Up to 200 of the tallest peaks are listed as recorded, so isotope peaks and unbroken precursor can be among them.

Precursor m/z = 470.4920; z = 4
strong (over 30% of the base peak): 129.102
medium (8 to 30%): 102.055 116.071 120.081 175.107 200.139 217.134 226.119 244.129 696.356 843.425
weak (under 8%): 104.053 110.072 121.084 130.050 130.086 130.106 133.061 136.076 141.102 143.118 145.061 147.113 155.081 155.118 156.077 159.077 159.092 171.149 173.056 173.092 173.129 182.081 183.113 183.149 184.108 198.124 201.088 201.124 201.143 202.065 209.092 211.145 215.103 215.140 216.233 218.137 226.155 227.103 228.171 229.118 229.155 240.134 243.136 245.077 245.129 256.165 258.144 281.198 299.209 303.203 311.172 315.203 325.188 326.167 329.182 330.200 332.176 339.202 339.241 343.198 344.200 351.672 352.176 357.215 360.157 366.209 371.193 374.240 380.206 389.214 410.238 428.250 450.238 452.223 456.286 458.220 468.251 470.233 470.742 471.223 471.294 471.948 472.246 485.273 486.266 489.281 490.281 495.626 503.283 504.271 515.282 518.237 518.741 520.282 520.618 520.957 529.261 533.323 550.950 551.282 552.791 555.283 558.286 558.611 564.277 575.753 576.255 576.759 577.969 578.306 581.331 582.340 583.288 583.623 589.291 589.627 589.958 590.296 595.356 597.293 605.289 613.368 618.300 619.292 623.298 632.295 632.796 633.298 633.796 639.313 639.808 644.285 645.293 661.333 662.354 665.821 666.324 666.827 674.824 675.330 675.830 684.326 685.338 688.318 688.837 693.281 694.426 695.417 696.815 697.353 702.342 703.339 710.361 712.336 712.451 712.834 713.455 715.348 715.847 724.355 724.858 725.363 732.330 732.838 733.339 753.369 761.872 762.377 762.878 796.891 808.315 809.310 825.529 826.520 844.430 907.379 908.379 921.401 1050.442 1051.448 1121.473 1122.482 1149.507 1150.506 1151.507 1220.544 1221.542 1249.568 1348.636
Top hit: IDKVDEERYDLEAKVG
Est. probability: 90%
Chemical formula: C81H131N21O30 | Calculated mass: 1877.9371 Da | Error: +1.0 ppm | Matched intensity: 16% | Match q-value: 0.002 | Protein: Troponin I (B9VJM2) | Protein positions: 68-83 | Residues whose order the peaks leave open: D5-D10, V15-G16
Ion assignments: 102.055: E immonium, 136.076: Y immonium, 175.107: y2, 201.124: a2, 229.118: b2, 243.136: y5-H2O++, 303.203: y3, 339.202: b3-H2O, 357.215: b3, 374.240: y4, 456.286: b4, 485.273: y5-H2O, 503.283: y5, 550.950: y14+++, 551.282: y14+++ M+1, 589.291: y15+++, 589.627: y15+++ M+1, 589.958: y15+++ M+2, 590.296: y15+++ M+3, 632.295: b10++, 632.796: b10++ M+1, 633.298: b10++ M+2, 633.796: b10++ M+3, 688.837: b11++, 703.339: y12-H2O++, 712.336: y12++, 712.834: y12++ M+1, 761.872: y13++, 762.377: y13++ M+1, 762.878: y13++ M+2

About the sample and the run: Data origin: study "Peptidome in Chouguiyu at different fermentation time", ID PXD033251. The origin of the sample is Siniperca chuatsi. Recorded for this sample: material: fermented fish (Chouguiyu); treatment: spontaneous fermentation; time: 8 days fermentation; extract: peptide extract (0.01 M HCl, ethanol deproteinised). Enzyme: none (no digestion step). Setup: Q Exactive HF, HCD.